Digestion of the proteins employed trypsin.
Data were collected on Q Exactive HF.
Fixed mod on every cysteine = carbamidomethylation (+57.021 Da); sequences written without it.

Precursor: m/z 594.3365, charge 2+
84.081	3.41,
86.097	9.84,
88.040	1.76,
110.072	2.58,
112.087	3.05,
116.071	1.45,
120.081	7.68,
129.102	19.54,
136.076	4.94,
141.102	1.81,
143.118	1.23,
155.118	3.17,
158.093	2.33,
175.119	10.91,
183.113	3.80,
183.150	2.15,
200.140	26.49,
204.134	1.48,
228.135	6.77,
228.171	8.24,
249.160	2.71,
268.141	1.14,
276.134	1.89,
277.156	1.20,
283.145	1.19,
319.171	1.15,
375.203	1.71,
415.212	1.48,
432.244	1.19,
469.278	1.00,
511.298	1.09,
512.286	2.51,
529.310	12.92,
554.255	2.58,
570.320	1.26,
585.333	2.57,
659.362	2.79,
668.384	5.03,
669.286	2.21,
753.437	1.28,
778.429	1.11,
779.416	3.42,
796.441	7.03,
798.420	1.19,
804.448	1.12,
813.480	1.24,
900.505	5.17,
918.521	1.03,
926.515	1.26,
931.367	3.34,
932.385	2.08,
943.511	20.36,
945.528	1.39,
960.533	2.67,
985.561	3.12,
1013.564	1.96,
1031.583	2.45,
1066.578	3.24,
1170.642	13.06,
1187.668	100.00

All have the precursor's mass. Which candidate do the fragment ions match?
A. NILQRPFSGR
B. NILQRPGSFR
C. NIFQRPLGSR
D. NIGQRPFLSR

Choice C, NIFQRPLGSR.

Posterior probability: 0.99
Annotation: [(86.097, "Imm-L/I"), (112.087, "Imm-R-NH3"), (120.081, "Imm-F"), (158.093, "y1-NH3"), (175.119, "y1"), (200.140, "a2"), (228.135, "b2"), (319.171, "y3"), (375.203, "b3"), (511.298, "y5-H2O"), (512.286, "y5-NH3"), (529.310, "y5"), (585.333, "precursor-H2O++"), (659.362, "b5"), (668.384, "y6-NH3"), (796.441, "y7-NH3"), (813.480, "y7"), (926.515, "b8"), (943.511, "y8-NH3"), (960.533, "y8"), (985.561, "a9"), (1013.564, "b9"), (1187.668, "precursor")]